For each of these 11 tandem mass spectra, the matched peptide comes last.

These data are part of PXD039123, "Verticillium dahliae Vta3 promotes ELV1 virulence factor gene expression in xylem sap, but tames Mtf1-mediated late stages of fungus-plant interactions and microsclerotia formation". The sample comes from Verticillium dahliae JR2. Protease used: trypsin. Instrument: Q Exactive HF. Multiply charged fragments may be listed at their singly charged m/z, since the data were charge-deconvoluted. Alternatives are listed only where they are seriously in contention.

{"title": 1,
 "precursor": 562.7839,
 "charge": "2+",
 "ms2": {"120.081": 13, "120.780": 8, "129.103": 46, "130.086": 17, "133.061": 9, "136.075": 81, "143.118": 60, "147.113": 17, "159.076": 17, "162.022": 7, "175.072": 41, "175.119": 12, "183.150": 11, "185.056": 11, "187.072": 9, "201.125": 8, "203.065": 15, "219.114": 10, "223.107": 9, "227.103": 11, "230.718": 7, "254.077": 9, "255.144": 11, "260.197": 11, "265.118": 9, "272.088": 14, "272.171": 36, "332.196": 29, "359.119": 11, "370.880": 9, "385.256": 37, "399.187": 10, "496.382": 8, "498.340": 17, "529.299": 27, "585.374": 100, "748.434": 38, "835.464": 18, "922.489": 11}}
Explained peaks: y1 +R = 175.119 | y2 +P = 272.171 | y3 +L = 385.256 | y4 +I = 498.340 | y5 +S = 585.374 | y6 +Y = 748.434 | y7 +S = 835.464 | y8 +S = 922.489 | b2 +DS = 203.065 | y2-NH3 = 255.144 | b2-H2O = 185.056 | b3-H2O = 272.088 | b4-H2O = 359.119 | a2 = 175.072 | imm(Y) = 136.075
Peptide candidates:
1) DSSSYSILPR, probability 0.99
Bonds covered: 8 of 9
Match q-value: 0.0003
Protein: Vacuolar proton pump subunit B (BJF96_g7959, A0A2J8ER40)
Neutral mass: 1123.553 Da
Order not shown by the fragments: D1-S2

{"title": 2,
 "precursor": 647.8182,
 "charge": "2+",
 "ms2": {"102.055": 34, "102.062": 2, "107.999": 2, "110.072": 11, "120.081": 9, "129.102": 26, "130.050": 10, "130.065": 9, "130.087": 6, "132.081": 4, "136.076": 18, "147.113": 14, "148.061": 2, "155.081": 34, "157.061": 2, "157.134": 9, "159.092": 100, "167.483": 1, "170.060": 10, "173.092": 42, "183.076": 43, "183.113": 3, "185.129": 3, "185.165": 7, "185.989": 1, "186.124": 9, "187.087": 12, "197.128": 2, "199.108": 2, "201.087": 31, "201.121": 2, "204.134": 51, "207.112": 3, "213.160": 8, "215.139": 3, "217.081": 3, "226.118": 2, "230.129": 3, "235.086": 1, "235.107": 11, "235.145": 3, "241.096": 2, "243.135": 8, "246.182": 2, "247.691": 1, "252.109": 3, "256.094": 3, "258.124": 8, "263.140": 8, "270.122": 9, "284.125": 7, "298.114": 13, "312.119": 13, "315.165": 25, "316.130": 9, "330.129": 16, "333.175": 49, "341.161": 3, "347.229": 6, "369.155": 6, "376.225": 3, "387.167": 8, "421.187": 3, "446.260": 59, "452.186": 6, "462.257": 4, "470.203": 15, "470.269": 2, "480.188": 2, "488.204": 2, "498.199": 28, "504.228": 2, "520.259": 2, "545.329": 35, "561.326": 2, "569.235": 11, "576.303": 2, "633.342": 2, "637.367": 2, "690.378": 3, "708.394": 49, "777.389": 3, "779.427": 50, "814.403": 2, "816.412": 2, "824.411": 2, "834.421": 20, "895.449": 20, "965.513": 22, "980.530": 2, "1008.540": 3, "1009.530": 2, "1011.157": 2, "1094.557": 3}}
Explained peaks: y1 +K = 147.113 | y2 +G = 204.134 | y3 +E = 333.175 | y4 +L = 446.260 | y5 +V = 545.329 | y6 +Y = 708.394 | y7 +A = 779.427 | y8 +W = 965.513 | y9 +E = 1094.557 | b2 +EA = 201.087 | b3 +E = 330.129 | y1-H2O = 129.102 | y1-NH3 = 130.087 | y2-H2O = 186.124 | y3-H2O = 315.165 | y6-H2O = 690.378 | b2-H2O = 183.076 | b3-H2O = 312.119 | b4-H2O = 498.199 | b5-H2O = 569.235 | a1 = 102.055 | a2 = 173.092 | int. VL-CO = 185.165 | int. AY-CO = 207.112 | int. VL = 213.160 | int. LE-CO = 215.139 | int. WA-CO = 230.129 | int. AY = 235.107 | int. YV-CO = 235.145 | int. LE = 243.135 | int. WA = 258.124 | int. YV = 263.140 | int. EW = 316.130 | int. AEW-H2O = 369.155 | int. YVL = 376.225 | int. AEW = 387.167 | int. WAY = 421.187 | int. WAYV = 520.259 | imm(Y) = 136.076 | imm(W) = 159.092
Peptide candidates:
1) EAEWAYVLEGK, probability 0.99
Bonds covered: 9 of 10
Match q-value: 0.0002
Protein: Cupin type-1 domain-containing protein (BJF96_g6168, A0A2J8DTG0)
Neutral mass: 1293.622 Da
Order not shown by the fragments: E1-A2

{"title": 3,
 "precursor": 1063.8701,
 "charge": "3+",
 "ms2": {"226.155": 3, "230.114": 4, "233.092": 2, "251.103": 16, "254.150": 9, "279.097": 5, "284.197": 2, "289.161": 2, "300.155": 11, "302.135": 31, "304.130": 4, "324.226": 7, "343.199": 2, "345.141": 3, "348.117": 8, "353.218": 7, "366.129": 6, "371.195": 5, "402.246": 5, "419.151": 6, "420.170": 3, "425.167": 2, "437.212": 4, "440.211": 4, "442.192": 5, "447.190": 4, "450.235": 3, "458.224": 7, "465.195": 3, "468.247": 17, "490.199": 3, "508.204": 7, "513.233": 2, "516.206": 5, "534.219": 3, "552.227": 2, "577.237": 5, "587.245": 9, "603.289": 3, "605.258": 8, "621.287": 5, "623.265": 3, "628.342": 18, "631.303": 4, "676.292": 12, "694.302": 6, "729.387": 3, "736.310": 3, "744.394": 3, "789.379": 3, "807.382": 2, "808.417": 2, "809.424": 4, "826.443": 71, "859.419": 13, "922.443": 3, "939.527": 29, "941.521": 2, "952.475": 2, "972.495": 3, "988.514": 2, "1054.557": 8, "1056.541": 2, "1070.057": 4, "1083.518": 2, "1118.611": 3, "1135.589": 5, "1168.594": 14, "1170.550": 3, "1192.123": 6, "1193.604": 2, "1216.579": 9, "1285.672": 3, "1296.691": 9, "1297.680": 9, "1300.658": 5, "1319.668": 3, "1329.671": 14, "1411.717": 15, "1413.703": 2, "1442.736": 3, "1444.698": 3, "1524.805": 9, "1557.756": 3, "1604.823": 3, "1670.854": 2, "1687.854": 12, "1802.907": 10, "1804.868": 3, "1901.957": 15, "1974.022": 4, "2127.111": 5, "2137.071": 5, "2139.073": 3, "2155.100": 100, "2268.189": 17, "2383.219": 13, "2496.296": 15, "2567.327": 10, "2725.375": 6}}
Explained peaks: y2 +NR = 289.161 | y3 +L = 402.246 | y5 +PE = 628.342 | y6 +T = 729.387 | y7 +P = 826.443 | y8 +I = 939.527 | y9 +D = 1054.557 | y10 +N = 1168.594 | y11 +K = 1296.691 | y12 +D = 1411.717 | y13 +I = 1524.805 | y14 +Y = 1687.854 | y15 +D = 1802.907 | y16 +V = 1901.957 | y19 +PGV = 2155.100 | y20 +I = 2268.189 | y21 +D = 2383.219 | y21^2+ = 1192.123 | y22 +L = 2496.296 | y23 +A = 2567.327 | y25 +SA = 2725.375 | b3 +SVD = 302.135 | b4 +Y = 465.195 | b5 +S = 552.227 | b6 +A = 623.265 | b7 +A = 694.302 | b8 +L = 807.382 | y7-NH3 = 809.424 | y14-NH3 = 1670.854 | y19-H2O = 2137.071 | b4-H2O = 447.190 | b5-H2O = 534.219 | b6-H2O = 605.258 | b7-H2O = 676.292 | b8-H2O = 789.379 | int. SAA = 230.114 | int. YS-H2O = 233.092 | int. YS = 251.103 | int. PGV = 254.150 | int. DY = 279.097 | int. ALD = 300.155 | int. SAAL = 343.199 | int. DYS-H2O = 348.117 | int. PGVV = 353.218 | int. DYS = 366.129 | int. AALD = 371.195 | int. NDIP = 440.211 | int. PGVVD = 468.247
Peptide candidates:
1) SVDYSAALDIPGVVDYIDKNDIPTPELNR, probability 0.99
Bonds covered: 22 of 28
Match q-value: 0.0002
Neutral mass: 3188.588 Da
Order not shown by the fragments: S1-D3, P11-V13, P25-E26, N28-R29

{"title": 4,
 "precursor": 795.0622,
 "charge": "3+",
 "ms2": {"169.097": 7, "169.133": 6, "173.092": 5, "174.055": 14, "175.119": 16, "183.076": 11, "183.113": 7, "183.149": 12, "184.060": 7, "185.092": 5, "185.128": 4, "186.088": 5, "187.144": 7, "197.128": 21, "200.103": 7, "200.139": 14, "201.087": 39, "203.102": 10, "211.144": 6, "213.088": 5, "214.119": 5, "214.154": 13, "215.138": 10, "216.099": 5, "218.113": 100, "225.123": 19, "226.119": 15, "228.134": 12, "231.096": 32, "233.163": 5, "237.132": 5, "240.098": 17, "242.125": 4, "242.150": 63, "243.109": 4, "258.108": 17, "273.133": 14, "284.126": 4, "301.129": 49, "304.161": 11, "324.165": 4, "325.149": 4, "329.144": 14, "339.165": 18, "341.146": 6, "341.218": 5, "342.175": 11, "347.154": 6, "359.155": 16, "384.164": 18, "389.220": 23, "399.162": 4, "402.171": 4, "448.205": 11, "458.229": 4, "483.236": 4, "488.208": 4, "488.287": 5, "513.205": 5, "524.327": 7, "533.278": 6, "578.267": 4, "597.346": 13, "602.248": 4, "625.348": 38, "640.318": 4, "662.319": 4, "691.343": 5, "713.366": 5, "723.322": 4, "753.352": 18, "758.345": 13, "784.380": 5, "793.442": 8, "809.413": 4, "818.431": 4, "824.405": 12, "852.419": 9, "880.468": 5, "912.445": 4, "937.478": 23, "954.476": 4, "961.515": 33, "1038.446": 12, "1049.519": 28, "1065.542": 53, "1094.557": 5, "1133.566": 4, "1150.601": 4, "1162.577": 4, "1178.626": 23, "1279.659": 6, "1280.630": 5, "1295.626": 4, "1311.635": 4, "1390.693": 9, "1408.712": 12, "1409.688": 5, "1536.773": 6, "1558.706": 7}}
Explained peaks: y2 +AQ = 218.113 | y3 +E = 347.154 | y4 +T = 448.205 | b2 +IQ = 242.150 | b3 +F = 389.220 | b4 +V = 488.287 | b5 +H = 625.348 | b8 +PSA = 880.468 | b9 +G = 937.478 | b10 +Q = 1065.542 | b10^2+ = 533.278 | b11 +L = 1178.626 | b12 +T = 1279.659 | b13 +E = 1408.712 | b14 +Q = 1536.773 | b15^2+ +V = 818.431 | y2-H2O = 200.103 | y2-NH3 = 201.087 | y3-H2O = 329.144 | b2-NH3 = 225.123 | b13-H2O = 1390.693 | b15-H2O^2+ = 809.413 | a2 = 214.154 | a5 = 597.346 | int. SAG = 216.099 | int. TEQ-H2O = 341.146 | int. QVN = 342.175 | int. TEQ = 359.155
Peptide candidates:
1) IQFVHPSAGQLTEQVNWTEAQ, probability 0.99
Bonds covered: 15 of 20
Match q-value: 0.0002
Neutral mass: 2382.165 Da
Order not shown by the fragments: I1-Q2, P6-A8, N16-W17, A20-Q21

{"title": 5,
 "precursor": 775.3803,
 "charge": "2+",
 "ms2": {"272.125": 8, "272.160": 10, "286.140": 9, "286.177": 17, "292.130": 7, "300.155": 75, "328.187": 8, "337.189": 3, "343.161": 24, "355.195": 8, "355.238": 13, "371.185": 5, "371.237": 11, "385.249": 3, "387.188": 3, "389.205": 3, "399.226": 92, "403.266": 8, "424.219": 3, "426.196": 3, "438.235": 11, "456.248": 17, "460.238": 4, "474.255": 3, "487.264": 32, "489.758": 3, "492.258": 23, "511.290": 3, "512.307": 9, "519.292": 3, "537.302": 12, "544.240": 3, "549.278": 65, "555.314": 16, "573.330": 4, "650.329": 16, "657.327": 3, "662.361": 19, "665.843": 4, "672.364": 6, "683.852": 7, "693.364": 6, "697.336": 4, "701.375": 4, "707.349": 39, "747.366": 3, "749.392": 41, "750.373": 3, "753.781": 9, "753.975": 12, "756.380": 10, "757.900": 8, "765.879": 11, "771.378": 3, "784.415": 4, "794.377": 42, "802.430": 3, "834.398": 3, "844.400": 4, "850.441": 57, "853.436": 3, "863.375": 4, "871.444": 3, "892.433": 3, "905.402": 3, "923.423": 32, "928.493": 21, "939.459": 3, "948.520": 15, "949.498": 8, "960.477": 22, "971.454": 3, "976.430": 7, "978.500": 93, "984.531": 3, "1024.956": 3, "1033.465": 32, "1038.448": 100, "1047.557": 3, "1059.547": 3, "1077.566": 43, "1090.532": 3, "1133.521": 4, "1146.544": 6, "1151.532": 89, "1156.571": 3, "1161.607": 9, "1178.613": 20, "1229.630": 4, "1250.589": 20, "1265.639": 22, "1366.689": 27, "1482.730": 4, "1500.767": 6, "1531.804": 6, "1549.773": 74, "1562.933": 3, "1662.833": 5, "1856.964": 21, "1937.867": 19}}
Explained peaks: y5 = 487.264 | y6 +Y = 650.329 | y7 +G = 707.349 | y8 +S = 794.377 | y9 +E = 923.423 | y10 +D = 1038.448 | y11 +I = 1151.532 | y12 +V = 1250.589 | b3 +ADI = 300.155 | b4 +V = 399.226 | b5 +I = 512.307 | b7 +DE = 756.380 | y9-H2O = 905.402 | y11-H2O = 1133.521 | a3 = 272.160 | int. DIV = 328.187
Peptide candidates:
1) ADIVIDESGYSPGAR, probability 0.99
Bonds covered: 8 of 14
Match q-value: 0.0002
Neutral mass: 1548.746 Da
Order not shown by the fragments: A1-I3, S11-R15

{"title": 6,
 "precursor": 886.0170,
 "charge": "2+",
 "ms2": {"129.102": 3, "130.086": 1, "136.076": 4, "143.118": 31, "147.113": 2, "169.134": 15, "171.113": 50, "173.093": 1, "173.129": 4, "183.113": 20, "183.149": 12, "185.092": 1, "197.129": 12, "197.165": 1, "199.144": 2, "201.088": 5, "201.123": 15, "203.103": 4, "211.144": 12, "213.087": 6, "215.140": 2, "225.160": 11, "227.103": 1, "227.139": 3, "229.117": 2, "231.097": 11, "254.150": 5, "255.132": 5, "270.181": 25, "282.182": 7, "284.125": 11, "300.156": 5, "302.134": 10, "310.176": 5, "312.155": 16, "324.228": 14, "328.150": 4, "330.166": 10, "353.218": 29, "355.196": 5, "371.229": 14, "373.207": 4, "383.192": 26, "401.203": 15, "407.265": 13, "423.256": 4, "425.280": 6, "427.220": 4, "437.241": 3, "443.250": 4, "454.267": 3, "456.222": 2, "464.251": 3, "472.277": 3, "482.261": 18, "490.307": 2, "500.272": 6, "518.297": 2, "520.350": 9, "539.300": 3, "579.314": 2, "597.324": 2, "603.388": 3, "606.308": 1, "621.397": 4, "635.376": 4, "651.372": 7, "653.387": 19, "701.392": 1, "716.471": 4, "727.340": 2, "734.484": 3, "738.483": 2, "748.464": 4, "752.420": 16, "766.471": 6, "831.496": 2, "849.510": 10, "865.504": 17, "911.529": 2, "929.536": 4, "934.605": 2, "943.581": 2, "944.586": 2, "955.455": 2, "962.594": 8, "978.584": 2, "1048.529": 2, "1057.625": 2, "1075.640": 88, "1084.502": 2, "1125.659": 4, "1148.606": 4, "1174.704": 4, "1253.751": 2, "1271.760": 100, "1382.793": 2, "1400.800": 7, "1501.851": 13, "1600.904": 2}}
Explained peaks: y1 +K = 147.113 | y2 +Y = 310.176 | y3 +L = 423.256 | y5 +LD = 651.372 | y6 +T = 752.420 | y7 +L = 865.504 | y8 +I = 978.584 | y9 +P = 1075.640 | y10 +V = 1174.704 | y11 +P = 1271.760 | y12 +E = 1400.800 | y13 +T = 1501.851 | b2 +AV = 171.113 | b3 +V = 270.181 | b4 +T = 371.229 | b5 +E = 500.272 | b6 +P = 597.324 | y1-H2O = 129.102 | y1-NH3 = 130.086 | y9-H2O = 1057.625 | y11-H2O = 1253.751 | y12-H2O = 1382.793 | b4-H2O = 353.218 | b5-H2O = 482.261 | b6-H2O = 579.314 | a2 = 143.118 | a5 = 472.277 | int. PV-CO = 169.134 | int. VT-CO = 173.129 | int. VT-H2O = 183.113 | int. PI-CO = 183.149 | int. PV = 197.129 | int. VV = 199.144 | int. VT = 201.123 | int. TE-CO = 203.103 | int. PI = 211.144 | int. TE-H2O = 213.087 | int. LT = 215.140 | int. EP = 227.103 | int. LD = 229.117 | int. TE = 231.097 | int. VTE-H2O = 312.155 | int. PIL = 324.228 | int. TEP = 328.150 | int. VTE = 330.166 | int. PVPI = 407.265 | int. VTEP = 427.220 | int. LTLD = 443.250 | int. PVPIL = 520.350 | int. PVPILT = 621.397 | int. PILTLD = 653.387 | imm(Y) = 136.076
Peptide candidates:
1) AVVTEPVPILTLDLYK, probability 0.99
Bonds covered: 13 of 15
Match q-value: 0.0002
Protein: HNRNP arginine N-methyltransferase (BJF96_g2242, A0A444S8E5)
Neutral mass: 1770.019 Da
Order not shown by the fragments: A1-V2, L12-D13

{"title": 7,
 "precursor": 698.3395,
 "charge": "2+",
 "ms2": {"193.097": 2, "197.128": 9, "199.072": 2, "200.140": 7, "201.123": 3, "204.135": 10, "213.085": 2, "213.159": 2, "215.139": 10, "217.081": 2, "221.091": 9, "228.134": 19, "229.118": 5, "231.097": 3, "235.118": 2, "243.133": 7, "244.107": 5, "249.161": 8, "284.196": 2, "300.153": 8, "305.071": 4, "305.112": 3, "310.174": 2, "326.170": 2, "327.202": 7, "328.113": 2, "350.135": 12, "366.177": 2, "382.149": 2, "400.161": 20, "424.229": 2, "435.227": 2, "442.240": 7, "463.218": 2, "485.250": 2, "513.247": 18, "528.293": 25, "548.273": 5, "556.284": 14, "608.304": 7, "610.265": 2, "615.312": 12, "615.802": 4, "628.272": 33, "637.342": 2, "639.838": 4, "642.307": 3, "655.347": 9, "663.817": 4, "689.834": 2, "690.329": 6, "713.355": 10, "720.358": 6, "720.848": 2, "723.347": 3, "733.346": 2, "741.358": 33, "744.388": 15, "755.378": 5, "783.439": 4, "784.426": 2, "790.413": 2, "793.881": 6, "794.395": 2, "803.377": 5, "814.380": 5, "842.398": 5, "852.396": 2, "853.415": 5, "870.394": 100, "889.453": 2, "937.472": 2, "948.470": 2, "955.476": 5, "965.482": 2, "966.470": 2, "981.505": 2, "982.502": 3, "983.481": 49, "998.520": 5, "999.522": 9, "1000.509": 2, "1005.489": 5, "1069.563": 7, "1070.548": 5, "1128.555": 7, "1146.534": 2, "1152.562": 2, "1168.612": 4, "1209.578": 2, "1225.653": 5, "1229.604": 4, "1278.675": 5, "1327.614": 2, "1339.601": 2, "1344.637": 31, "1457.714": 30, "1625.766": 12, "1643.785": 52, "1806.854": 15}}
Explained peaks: y2 +GK = 204.135 | y5 +TEN = 548.273 | y7 +PV = 744.388 | y9 +GF = 948.470 | y10 +G = 1005.489 | y11 +F = 1152.562 | y12 +G = 1209.578 | b2 +WG = 244.107 | precursor-NH3^2+ = 689.834
Peptide candidates:
1) WGFGGFPVTENGK, probability 0.90
Bonds covered: 7 of 12
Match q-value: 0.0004
Protein: Inosine-5'-monophosphate dehydrogenase (BJF96_g4353, A0A444S9X2)
Neutral mass: 1394.664 Da
Order not shown by the fragments: G5-F6, P7-V8, T9-N11, G12-K13

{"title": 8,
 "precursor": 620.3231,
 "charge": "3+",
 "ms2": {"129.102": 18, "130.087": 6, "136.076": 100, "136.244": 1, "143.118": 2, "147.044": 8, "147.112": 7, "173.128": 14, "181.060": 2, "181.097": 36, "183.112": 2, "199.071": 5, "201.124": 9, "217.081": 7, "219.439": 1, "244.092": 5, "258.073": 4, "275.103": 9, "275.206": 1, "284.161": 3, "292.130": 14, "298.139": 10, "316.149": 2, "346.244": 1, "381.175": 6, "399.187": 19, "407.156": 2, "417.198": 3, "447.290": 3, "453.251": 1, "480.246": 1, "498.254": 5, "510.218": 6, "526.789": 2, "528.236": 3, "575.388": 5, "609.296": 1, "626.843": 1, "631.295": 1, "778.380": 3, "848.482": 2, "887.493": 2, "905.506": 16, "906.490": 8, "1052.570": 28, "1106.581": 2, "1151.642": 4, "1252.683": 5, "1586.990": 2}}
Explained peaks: y1 +K = 147.112 | y2 +K = 275.206 | y3 +A = 346.244 | y4 +T = 447.290 | y5 +K = 575.388 | y8 +GTD = 848.482 | y9 +G = 905.506 | y9^2+ = 453.251 | y10 +F = 1052.570 | y10^2+ = 526.789 | y11 +V = 1151.642 | y12 +T = 1252.683 | y12^2+ = 626.843 | b2 +YQ = 292.130 | b3 +D = 407.156 | y1-H2O = 129.102 | y1-NH3 = 130.087 | y9-H2O = 887.493 | b2-NH3 = 275.103 | int. TV-CO = 173.128 | int. TV-H2O = 183.112 | int. DT-H2O = 199.071 | int. TV = 201.124 | int. DT = 217.081 | int. QD = 244.092 | int. DTV-H2O = 298.139 | int. DTV = 316.149 | int. DTVT = 417.198 | imm(Y) = 136.076
Peptide candidates:
1) YQDTVTVFGGTDKTAKK, probability 0.99
Bonds covered: 12 of 16
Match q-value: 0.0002
Protein: Pyruvate decarboxylase (BJF96_g10023, A0A2J8D0J1)
Neutral mass: 1857.947 Da
Order not shown by the fragments: Y1-Q2, T4-V5, G10-D12

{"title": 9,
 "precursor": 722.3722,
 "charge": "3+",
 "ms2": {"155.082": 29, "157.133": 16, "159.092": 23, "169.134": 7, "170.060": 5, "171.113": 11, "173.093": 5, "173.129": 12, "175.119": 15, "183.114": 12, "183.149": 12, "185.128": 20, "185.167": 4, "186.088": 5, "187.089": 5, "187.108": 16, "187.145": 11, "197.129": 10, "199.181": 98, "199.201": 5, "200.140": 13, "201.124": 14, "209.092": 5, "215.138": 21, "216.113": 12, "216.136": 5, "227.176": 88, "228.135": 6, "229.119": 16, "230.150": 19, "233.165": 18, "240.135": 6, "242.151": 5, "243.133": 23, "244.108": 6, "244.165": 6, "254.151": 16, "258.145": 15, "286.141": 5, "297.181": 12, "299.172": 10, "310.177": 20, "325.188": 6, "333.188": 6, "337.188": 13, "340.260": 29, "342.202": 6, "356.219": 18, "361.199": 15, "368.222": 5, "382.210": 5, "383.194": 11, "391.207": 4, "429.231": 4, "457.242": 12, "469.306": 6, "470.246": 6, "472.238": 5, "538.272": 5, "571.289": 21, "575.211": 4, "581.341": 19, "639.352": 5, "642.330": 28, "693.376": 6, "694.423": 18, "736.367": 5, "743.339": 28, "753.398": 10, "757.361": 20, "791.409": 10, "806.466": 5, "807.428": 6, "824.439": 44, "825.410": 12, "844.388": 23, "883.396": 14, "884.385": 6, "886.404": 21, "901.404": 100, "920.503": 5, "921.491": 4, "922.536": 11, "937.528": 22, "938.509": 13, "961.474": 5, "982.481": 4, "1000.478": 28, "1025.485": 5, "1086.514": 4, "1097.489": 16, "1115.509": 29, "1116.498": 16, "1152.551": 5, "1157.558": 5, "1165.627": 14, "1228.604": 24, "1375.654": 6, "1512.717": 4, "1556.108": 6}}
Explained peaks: y2 +YK = 310.177 | y3 +F = 457.242 | y4 +N = 571.289 | y6 +GD = 743.339 | y7 +T = 844.388 | y8 +G = 901.404 | y9 +V = 1000.478 | y10 +D = 1115.509 | y11 +I = 1228.604 | b2 +GW = 244.108 | b4 +KG = 429.231 | b6 +PL = 639.352 | b7 +N = 753.398 | b8 +A = 824.439 | b9 +L = 937.528 | b11 +ID = 1165.627 | y8-H2O = 883.396 | y8-NH3 = 884.385 | y9-H2O = 982.481 | y10-H2O = 1097.489 | b7-NH3 = 736.367 | b8-NH3 = 807.428 | b9-NH3 = 920.503 | a2 = 216.113 | int. VGT-H2O = 240.135 | int. VGT = 258.145 | int. LNA = 299.172 | int. PLN = 325.188 | int. LID = 342.202 | int. GPLN = 382.210 | imm(W) = 159.092
Peptide candidates:
1) GWKGPLNALIDVGTGDNFYK, probability 0.99
Bonds covered: 14 of 19
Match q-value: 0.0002
Neutral mass: 2164.095 Da
Order not shown by the fragments: G1-W2, K3-G4, P5-L6, G15-D16, Y19-K20

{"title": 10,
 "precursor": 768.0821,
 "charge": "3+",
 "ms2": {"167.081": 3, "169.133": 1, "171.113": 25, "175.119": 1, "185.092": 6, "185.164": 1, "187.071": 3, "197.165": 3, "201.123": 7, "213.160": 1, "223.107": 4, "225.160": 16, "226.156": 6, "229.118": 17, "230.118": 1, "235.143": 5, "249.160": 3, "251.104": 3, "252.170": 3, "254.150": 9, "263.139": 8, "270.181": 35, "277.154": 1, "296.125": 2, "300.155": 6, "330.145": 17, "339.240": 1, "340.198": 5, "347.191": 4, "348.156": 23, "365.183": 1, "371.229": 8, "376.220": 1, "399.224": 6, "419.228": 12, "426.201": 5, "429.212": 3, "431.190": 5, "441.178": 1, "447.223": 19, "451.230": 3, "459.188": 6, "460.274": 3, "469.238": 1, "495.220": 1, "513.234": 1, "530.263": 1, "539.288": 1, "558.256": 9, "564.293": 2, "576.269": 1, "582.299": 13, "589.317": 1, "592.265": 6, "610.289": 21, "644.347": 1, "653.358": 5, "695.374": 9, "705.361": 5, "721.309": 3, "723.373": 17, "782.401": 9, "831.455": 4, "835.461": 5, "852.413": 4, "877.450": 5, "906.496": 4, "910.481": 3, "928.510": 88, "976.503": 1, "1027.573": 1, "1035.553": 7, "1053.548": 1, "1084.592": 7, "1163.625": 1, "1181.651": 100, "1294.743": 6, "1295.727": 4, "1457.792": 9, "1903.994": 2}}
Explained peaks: y3 +AEK = 347.191 | y4 +I = 460.274 | y5 +E = 589.317 | y8 +GGK = 831.455 | y9 +P = 928.510 | y10 +V = 1027.573 | y11 +G = 1084.592 | y12 +P = 1181.651 | y13 +L = 1294.743 | y14 +Y = 1457.792 | y18 = 1903.994 | b2 +GL = 171.113 | b3 +V = 270.181 | b4 +E = 399.224 | y12-H2O = 1163.625 | b3-H2O = 252.170 | a4 = 371.229 | int. PS-H2O = 167.081 | int. PS = 185.092 | int. LV-CO = 185.164 | int. VE-CO = 201.123 | int. LV = 213.160 | int. SY-CO = 223.107 | int. VE = 229.118 | int. YV-CO = 235.143 | int. YL-CO = 249.160 | int. SY = 251.104 | int. PGV = 254.150 | int. YV = 263.139 | int. YL = 277.154 | int. PSY-H2O = 330.145 | int. PGGK = 340.198 | int. PSY = 348.156 | int. VYL = 376.220 | int. YVY = 426.201 | int. PSYV = 447.223 | int. PGGKE = 469.238 | int. SYVY = 513.234 | int. YVYL = 539.288 | int. PSYVY = 610.289 | int. PSYVYL = 723.373
Peptide candidates:
1) GLVEPSYVYLPGVPGGKEIAEK, probability 0.99
Bonds covered: 13 of 21
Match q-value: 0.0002
Neutral mass: 2301.224 Da
Order not shown by the fragments: G1-L2, P5-V8, G15-K17, A20-K22

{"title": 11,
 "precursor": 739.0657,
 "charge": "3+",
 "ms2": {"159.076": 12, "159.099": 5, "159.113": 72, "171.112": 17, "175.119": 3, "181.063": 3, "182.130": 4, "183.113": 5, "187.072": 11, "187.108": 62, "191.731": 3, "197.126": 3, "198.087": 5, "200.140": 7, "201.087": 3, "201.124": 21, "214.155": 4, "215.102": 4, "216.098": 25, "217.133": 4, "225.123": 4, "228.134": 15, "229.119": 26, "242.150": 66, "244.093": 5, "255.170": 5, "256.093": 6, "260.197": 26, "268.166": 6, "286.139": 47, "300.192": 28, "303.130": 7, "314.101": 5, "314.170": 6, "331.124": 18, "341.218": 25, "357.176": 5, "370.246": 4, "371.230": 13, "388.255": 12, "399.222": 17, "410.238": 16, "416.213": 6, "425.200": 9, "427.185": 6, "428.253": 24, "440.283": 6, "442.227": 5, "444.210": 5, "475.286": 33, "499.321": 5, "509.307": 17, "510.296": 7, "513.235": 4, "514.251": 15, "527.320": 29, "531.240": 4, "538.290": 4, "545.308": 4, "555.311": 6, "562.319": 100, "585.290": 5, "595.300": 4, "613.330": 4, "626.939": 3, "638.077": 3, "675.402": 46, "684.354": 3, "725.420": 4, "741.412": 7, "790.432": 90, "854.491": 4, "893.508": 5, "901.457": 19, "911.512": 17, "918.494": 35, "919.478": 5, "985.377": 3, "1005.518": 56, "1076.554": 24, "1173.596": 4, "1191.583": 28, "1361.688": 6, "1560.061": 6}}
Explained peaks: y2 +LK = 260.197 | y3 +Q = 388.255 | y4 +S = 475.286 | y5 +S = 562.319 | y6 +I = 675.402 | y7 +D = 790.432 | y8 +Q = 918.494 | y9 +S = 1005.518 | y10 +A = 1076.554 | y11 +D = 1191.583 | y13 +GL = 1361.688 | b2 +SV = 187.108 | b3 +L = 300.192 | b4 +Q = 428.253 | b5 +V = 527.320 | b7 +VD = 741.412 | b8 +L = 854.491 | b9 +G = 911.512 | y3-H2O = 370.246 | y3-NH3 = 371.230 | y8-NH3 = 901.457 | b4-H2O = 410.238 | b5-H2O = 509.307 | b5-NH3 = 510.296 | b9-H2O = 893.508 | a2 = 159.113 | a5 = 499.321 | int. AS = 159.076 | int. LG = 171.112 | int. IS-H2O = 183.113 | int. DA = 187.072 | int. SQ-H2O = 198.087 | int. QV-CO = 200.140 | int. IS = 201.124 | int. LQ-CO = 214.155 | int. VD = 215.102 | int. SQ = 216.098 | int. QV = 228.134 | int. DL = 229.119 | int. LQ = 242.150 | int. QD = 244.093 | int. DLG = 286.139 | int. SSQ = 303.130 | int. VVD = 314.170 | int. SQD = 331.124 | int. VLQ = 341.218 | int. QDI = 357.176 | int. DLGL = 399.222 | int. ISSQ = 416.213 | int. VLQV = 440.283 | int. QVVD = 442.227 | int. SQDI = 444.210
Peptide candidates:
1) SVLQVVDLGLDASQDISSQLK, probability 0.99
Bonds covered: 17 of 20
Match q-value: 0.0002
Neutral mass: 2214.175 Da
Order not shown by the fragments: S1-V2, V6-D7, L20-K21